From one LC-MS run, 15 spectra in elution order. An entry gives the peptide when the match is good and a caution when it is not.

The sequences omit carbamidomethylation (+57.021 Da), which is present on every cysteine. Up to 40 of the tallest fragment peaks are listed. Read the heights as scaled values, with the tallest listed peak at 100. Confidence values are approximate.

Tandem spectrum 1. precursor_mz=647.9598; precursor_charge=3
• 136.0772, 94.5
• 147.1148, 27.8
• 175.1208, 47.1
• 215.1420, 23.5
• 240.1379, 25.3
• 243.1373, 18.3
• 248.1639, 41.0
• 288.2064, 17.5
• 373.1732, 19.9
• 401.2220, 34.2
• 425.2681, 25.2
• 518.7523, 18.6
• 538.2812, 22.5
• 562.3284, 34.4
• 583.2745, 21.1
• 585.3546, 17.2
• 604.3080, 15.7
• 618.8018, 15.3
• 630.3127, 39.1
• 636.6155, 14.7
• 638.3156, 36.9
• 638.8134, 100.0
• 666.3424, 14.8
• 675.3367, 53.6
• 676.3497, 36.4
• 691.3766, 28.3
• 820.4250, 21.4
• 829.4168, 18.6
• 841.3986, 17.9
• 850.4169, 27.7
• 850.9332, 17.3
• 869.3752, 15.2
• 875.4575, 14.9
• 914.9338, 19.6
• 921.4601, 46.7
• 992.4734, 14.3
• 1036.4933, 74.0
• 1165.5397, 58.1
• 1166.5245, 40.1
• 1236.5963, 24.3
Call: CEQCKPFYYQHPER
ID confidence: 90%
Precursor error: +14.3 ppm
Measured neutral mass: 1940.858 Da
Peaks accounted for:
  175.1208 y1
  401.2220 y3
  538.2812 y4
  666.3424 y5
  992.4734 y7
  1236.5963 y9
  618.8018 y9^2
  136.0772 immonium Y

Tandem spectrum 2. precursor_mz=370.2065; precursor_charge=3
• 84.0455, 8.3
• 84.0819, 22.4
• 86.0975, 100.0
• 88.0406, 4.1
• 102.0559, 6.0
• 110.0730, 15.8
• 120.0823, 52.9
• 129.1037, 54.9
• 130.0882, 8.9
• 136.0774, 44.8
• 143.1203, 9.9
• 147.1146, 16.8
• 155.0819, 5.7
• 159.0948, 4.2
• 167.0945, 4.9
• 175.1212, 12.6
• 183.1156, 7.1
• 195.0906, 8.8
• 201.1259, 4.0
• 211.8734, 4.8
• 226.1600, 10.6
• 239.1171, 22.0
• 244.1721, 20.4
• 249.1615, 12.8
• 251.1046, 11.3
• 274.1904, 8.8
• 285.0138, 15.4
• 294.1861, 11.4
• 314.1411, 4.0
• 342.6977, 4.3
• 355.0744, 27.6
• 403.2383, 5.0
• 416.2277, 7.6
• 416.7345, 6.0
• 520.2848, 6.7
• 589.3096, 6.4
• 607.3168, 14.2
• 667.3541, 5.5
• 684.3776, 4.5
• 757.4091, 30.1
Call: ITHPAWEVR
ID confidence: 75%
Alternatives: ISSLTSEIMK, 10%
Another sequence also explains some of the peaks.
Measured neutral mass: 1107.598 Da
Peaks accounted for for the leading candidate:
  175.1212 y1
  274.1904 y2
  403.2383 y3
  589.3096 y4
  757.4091 y6
  84.0455 immonium E-18
  86.0975 immonium L/I
  102.0559 immonium E
  110.0730 immonium H
  159.0948 immonium W

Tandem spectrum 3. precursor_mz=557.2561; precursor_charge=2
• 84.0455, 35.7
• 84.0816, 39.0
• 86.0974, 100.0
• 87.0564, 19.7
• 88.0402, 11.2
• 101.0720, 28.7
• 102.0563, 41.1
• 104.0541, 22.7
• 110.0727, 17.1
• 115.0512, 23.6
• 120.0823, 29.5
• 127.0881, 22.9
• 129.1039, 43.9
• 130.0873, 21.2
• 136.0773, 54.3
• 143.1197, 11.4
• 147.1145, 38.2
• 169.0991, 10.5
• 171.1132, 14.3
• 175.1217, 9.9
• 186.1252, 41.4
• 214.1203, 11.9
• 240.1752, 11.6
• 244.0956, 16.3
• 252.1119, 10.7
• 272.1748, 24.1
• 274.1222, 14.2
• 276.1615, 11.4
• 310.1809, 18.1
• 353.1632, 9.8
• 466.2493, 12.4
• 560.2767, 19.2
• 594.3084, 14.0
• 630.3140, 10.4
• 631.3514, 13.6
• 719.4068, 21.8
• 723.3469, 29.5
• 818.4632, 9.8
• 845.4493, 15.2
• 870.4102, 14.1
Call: GGEFYSYYK
ID confidence: 99%
Precursor error: +14.5 ppm
Measured neutral mass: 1112.498 Da
Peaks accounted for:
  147.1145 y1
  310.1809 y2
  560.2767 y4
  723.3469 y5
  870.4102 y6
  115.0512 b2
  244.0956 b3
  129.1039 y1-18
  130.0873 y1-17
  353.1632 y5-18^2
  87.0564 a2
  84.0455 immonium E-18
  84.0816 immonium K-17
  102.0563 immonium E
  120.0823 immonium F
  136.0773 immonium Y

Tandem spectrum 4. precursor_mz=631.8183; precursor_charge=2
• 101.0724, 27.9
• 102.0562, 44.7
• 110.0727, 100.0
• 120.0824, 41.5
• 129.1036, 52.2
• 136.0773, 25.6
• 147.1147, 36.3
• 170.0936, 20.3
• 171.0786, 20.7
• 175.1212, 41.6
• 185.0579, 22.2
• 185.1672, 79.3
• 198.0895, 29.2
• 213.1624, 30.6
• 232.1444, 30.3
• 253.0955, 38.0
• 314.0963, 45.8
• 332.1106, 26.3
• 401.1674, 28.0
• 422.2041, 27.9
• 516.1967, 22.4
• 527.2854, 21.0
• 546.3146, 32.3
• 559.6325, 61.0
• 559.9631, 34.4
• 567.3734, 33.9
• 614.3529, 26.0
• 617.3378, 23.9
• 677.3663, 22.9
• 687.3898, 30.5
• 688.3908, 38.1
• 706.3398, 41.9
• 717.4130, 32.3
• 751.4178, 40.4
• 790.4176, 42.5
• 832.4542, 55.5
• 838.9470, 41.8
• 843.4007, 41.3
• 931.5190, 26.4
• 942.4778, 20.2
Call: DSEVDGGITLEK
ID confidence: 90%
Precursor error: +14.5 ppm
Measured neutral mass: 1261.622 Da
Peaks accounted for:
  147.1147 y1
  717.4130 y7
  832.4542 y8
  931.5190 y9
  332.1106 b3
  129.1036 y1-18
  185.0579 b2-18
  314.0963 b3-18
  102.0562 immonium E

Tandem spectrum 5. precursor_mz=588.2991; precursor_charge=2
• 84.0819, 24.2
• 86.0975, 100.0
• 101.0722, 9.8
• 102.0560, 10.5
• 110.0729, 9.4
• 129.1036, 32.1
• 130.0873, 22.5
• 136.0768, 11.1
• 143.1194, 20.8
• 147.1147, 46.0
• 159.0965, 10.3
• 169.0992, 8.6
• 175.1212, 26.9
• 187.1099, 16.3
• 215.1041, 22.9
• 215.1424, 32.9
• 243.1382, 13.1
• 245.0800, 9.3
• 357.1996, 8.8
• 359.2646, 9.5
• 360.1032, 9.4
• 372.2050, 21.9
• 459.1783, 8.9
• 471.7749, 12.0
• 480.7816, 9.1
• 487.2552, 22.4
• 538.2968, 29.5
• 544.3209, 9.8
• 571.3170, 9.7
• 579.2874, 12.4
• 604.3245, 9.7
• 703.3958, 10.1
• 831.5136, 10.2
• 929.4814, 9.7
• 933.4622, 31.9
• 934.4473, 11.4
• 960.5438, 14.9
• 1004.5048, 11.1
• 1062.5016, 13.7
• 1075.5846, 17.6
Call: IEDDVNMAIR
ID confidence: 99%
Precursor error: +15.7 ppm
Measured neutral mass: 1174.584 Da
Peaks accounted for:
  175.1212 y1
  604.3245 y5
  703.3958 y6
  933.4622 y8
  1062.5016 y9
  243.1382 b2
  215.1424 a2
  579.2874 parent-18^2
  459.1783 int EDDV
  86.0975 immonium L/I
  102.0560 immonium E

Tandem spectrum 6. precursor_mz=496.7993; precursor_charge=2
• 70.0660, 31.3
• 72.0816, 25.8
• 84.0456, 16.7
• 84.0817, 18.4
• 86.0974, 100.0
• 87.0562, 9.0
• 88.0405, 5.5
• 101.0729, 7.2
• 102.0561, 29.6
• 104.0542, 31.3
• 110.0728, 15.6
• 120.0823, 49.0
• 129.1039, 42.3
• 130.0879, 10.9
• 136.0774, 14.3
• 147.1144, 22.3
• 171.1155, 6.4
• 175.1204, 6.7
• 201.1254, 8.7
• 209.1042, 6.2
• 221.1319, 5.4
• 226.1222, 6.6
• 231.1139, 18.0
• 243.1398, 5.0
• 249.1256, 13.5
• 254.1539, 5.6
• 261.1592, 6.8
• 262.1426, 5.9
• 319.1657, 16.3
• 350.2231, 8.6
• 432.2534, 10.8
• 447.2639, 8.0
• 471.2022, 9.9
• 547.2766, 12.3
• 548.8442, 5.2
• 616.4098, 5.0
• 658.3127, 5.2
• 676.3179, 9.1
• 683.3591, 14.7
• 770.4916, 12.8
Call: FTQLGSVLK
ID confidence: 95%
Precursor error: +13.9 ppm
Measured neutral mass: 991.584 Da
Peaks accounted for:
  147.1144 y1
  616.4098 y6
  249.1256 b2
  547.2766 b5
  129.1039 y1-18
  130.0879 y1-17
  231.1139 b2-18
  221.1319 a2
  72.0816 immonium V
  84.0456 immonium Q-17
  84.0817 immonium K-17
  86.0974 immonium L/I
  120.0823 immonium F

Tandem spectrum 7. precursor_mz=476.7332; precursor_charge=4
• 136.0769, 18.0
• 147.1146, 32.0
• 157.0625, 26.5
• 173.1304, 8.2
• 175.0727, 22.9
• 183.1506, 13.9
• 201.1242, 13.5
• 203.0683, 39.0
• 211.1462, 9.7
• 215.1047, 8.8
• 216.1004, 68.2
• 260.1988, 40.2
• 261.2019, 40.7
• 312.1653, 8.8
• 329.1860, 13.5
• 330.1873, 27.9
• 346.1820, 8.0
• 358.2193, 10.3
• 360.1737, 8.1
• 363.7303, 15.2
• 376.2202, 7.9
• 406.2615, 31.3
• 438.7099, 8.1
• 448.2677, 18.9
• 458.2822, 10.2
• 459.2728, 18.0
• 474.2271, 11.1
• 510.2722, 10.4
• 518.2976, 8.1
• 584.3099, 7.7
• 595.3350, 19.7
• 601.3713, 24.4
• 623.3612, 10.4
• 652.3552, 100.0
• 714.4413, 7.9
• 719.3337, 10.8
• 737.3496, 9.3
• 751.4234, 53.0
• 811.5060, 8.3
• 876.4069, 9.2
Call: no peptide assigned
Measured neutral mass: 1902.904 Da

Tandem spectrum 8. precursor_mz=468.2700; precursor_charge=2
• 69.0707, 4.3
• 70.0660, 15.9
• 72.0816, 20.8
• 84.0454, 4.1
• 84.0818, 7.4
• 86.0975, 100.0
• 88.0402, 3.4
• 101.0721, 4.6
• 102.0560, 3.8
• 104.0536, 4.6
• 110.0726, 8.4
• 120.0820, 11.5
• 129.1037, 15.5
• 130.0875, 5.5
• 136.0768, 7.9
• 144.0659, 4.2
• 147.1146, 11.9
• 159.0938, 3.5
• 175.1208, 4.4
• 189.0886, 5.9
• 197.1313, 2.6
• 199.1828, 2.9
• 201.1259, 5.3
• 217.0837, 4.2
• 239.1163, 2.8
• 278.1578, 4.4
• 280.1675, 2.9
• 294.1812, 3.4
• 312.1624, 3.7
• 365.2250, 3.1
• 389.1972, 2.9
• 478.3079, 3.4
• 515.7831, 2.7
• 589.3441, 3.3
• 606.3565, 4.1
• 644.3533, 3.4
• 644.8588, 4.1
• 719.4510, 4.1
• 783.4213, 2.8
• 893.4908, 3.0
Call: DTIQLAFK
ID confidence: 99%
Precursor error: +13.9 ppm
Measured neutral mass: 934.525 Da
Peaks accounted for:
  147.1146 y1
  294.1812 y2
  365.2250 y3
  478.3079 y4
  606.3565 y5
  719.4510 y6
  217.0837 b2
  129.1037 y1-18
  130.0875 y1-17
  589.3441 y5-17
  312.1624 b3-18
  88.0402 a1
  189.0886 a2
  84.0454 immonium Q-17
  84.0818 immonium K-17
  86.0975 immonium L/I
  101.0721 immonium Q
  120.0820 immonium F

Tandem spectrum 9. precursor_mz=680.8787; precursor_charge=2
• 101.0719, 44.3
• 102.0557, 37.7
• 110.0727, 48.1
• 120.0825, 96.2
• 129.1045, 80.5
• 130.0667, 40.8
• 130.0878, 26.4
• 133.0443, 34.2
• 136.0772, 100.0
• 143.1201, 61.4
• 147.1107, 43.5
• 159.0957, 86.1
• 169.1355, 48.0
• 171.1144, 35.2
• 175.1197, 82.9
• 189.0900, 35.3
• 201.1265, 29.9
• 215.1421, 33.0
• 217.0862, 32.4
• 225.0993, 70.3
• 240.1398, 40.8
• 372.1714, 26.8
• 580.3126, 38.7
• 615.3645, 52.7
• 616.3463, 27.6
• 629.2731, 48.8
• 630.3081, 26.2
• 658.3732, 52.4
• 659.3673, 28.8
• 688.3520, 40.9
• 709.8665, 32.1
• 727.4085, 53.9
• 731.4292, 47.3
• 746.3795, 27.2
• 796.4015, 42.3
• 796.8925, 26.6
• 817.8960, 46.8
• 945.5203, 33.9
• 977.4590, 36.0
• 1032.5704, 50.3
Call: GLSASDVTEQIIK
ID confidence: 85%
Precursor error: +13.4 ppm
Measured neutral mass: 1359.743 Da
Peaks accounted for:
  147.1107 y1
  731.4292 y6
  945.5203 y8
  1032.5704 y9
  171.1144 b2
  630.3081 b7
  130.0878 y1-17
  143.1201 a2
  101.0719 immonium Q
  102.0557 immonium E

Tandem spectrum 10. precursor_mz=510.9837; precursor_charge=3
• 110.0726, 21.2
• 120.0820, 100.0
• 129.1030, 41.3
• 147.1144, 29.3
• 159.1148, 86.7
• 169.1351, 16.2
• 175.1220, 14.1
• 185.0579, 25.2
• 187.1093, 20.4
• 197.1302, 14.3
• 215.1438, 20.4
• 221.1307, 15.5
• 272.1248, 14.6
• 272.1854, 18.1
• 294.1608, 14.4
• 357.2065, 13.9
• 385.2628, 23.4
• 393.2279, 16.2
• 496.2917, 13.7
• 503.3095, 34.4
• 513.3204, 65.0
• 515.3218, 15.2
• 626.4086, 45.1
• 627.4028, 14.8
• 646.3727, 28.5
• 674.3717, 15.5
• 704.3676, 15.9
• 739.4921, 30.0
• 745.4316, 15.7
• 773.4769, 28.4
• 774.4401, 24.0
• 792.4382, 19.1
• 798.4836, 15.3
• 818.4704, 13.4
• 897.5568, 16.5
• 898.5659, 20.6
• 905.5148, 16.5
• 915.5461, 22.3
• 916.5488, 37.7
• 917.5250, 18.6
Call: GVHVLQSALLQLPR
ID confidence: 99%
Precursor error: +16.4 ppm
Measured neutral mass: 1529.929 Da
Peaks accounted for:
  175.1220 y1
  385.2628 y3
  513.3204 y4
  626.4086 y5
  739.4921 y6
  897.5568 y8
  294.1608 b3
  393.2279 b4
  792.4382 b8
  905.5148 b9
  496.2917 y4-17
  704.3676 b7-17
  774.4401 b8-18
  129.1030 a2
  110.0726 immonium H

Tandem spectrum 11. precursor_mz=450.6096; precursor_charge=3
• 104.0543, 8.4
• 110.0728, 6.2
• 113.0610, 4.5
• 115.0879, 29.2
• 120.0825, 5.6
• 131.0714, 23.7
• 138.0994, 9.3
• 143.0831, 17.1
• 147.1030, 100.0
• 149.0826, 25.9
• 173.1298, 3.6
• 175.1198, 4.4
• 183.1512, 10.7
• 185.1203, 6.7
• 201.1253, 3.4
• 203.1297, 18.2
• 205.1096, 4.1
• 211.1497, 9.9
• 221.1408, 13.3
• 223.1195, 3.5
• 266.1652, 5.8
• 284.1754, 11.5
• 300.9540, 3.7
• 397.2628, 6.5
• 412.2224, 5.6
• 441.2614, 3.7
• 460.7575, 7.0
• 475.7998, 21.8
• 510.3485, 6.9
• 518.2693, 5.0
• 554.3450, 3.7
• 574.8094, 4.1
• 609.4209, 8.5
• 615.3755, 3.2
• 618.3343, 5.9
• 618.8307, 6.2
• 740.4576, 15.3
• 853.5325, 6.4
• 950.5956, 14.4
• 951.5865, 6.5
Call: AASGLPLMVIIHK
ID confidence: 99%
Precursor error: +12.5 ppm
Measured neutral mass: 1348.807 Da
Peaks accounted for:
  284.1754 y2
  397.2628 y3
  510.3485 y4
  609.4209 y5
  740.4576 y6
  853.5325 y7
  950.5956 y8
  475.7998 y8^2
  143.0831 b2
  266.1652 y2-18
  115.0879 a2
  441.2614 int PLMV
  554.3450 int PLMVI
  104.0543 immonium M
  110.0728 immonium H

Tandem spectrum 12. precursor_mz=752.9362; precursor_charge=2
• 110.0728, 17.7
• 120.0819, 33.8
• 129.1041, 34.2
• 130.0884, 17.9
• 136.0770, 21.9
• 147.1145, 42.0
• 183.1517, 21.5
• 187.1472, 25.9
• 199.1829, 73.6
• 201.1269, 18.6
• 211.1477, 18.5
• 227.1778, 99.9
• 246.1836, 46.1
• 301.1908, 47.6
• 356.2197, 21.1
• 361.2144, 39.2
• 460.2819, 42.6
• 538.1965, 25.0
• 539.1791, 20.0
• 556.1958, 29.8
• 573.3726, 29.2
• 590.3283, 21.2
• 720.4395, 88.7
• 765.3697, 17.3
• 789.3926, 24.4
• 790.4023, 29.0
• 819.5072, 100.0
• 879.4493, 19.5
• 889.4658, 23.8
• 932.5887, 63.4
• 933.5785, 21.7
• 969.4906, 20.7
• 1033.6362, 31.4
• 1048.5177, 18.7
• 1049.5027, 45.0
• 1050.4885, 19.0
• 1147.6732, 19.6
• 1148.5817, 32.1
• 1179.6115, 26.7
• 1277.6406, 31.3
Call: LLVPLTSSMYVPGK
ID confidence: 30%
Measured neutral mass: 1503.858 Da
Peaks accounted for:
  147.1145 y1
  301.1908 y3
  1179.6115 y11
  227.1778 b2
  130.0884 y1-17
  199.1829 a2
  136.0770 immonium Y

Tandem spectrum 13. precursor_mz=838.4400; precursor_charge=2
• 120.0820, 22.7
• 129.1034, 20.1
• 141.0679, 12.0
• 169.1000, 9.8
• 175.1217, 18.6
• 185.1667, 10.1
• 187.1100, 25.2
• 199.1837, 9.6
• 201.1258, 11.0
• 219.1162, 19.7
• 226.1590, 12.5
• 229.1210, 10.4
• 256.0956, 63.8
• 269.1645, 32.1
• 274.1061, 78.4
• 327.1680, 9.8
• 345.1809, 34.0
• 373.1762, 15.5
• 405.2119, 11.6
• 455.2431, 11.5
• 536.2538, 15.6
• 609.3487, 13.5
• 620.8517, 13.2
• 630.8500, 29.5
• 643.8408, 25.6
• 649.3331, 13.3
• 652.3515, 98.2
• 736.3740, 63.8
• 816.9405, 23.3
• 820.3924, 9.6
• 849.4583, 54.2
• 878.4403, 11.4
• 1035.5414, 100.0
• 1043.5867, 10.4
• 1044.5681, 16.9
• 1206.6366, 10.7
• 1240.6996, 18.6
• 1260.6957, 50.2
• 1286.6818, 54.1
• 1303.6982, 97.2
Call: GTDVPK[Carbamyl]WISIMTER
ID confidence: 90%
Precursor error: +15.2 ppm
Measured neutral mass: 1674.865 Da
Peaks accounted for:
  175.1217 y1
  405.2119 y3
  536.2538 y4
  649.3331 y5
  736.3740 y6
  849.4583 y7
  1035.5414 y8
  1206.6366 y9
  1303.6982 y10
  652.3515 y10^2
  274.1061 b3
  373.1762 b4
  1286.6818 y10-17
  643.8408 y10-17^2
  141.0679 b2-18
  256.0956 b3-18
  345.1809 a4
  201.1258 int IS
  269.1645 int PK[Carbamyl]
  455.2431 int PK[Carbamyl]W

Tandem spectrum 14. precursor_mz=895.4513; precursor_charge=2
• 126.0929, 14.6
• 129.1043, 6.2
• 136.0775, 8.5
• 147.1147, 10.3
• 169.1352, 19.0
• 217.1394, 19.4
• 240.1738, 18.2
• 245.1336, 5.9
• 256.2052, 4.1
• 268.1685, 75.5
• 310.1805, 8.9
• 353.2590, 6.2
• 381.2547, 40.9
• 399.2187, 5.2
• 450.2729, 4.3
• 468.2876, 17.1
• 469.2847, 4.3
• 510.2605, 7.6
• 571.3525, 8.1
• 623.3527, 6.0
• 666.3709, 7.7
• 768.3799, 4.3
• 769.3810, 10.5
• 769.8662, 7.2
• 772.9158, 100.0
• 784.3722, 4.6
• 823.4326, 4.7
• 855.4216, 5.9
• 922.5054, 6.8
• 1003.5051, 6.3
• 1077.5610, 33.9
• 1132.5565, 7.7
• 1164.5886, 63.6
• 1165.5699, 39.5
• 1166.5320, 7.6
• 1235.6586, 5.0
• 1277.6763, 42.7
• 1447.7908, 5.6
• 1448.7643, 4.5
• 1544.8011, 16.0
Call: EGPFNIESVMDPIDVK
ID confidence: 60%
Measured neutral mass: 1788.888 Da
Peaks accounted for:
  147.1147 y1
  571.3525 y5
  1003.5051 y9
  1132.5565 y10

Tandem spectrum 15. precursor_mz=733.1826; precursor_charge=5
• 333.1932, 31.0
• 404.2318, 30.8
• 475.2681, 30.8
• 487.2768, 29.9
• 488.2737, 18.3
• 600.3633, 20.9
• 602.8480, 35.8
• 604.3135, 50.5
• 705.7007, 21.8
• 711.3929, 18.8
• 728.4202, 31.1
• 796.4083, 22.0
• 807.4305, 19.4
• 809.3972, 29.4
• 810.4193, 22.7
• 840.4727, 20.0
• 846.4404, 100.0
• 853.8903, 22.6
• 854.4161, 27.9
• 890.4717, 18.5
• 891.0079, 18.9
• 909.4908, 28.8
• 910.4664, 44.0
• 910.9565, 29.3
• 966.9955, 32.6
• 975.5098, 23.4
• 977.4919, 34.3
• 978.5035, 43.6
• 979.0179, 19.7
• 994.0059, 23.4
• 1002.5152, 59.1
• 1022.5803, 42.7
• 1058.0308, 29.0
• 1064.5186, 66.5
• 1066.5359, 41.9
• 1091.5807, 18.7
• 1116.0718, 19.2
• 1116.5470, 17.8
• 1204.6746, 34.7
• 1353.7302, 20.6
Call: K[Carbamyl]MALIQMGSVEEAVQALIDLHNHDLGENHHLR
ID confidence: 40%
Measured neutral mass: 3660.877 Da
Peaks accounted for:
  975.5098 y8
  796.4083 y13^2
  910.4664 y15^2
  966.9955 y16^2
  1002.5152 y17^2
  1066.5359 y18^2
  1116.0718 y19^2
  487.2768 b4
  600.3633 b5
  728.4202 b6
  978.5035 b18^2
  994.0059 y17-17^2
  1058.0308 y18-17^2
  711.3929 b6-17

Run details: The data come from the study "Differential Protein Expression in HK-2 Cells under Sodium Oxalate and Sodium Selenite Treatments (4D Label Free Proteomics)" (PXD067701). The sample analysed here came from Homo sapiens. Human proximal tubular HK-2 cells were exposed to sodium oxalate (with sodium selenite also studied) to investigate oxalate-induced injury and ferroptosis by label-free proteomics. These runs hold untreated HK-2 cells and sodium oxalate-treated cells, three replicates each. The sample: strain: HK-2; material: cells. Digestion protease: trypsin. Spectra from Q Exactive, fragmentation method HCD.